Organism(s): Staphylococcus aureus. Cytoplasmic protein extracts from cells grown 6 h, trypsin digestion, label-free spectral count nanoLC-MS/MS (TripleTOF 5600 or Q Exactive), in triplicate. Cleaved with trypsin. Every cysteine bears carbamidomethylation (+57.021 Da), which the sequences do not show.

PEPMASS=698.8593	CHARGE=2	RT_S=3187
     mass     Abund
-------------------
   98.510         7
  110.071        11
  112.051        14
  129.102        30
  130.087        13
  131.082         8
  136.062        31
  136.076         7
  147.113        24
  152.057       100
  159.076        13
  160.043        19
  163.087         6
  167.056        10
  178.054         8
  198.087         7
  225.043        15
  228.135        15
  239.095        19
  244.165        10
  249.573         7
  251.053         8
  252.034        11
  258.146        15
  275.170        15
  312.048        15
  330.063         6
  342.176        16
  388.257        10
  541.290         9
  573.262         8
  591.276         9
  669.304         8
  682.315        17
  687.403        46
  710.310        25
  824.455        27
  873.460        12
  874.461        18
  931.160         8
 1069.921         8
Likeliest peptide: GTGEDIHPTTLQK (99%)
Modifications: none
Calculated monoisotopic mass: 1395.6994 Da
Precursor error: +3.3 ppm
Bonds covered: 6 of 12
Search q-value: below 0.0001
Precursor neutral mass: 1395.704 Da
Interpreted peaks: y1 at 147.113, y2 at 275.170, y3 at 388.257, y6 at 687.403, y7 at 824.455, b2 at 159.076, b6 at 573.262, b7 at 710.310, y1-H2O at 129.102, y1-NH3 at 130.087, y2-NH3 at 258.146, b3-H2O at 198.087, a2 at 131.082, a7 at 682.315, Imm-H at 110.071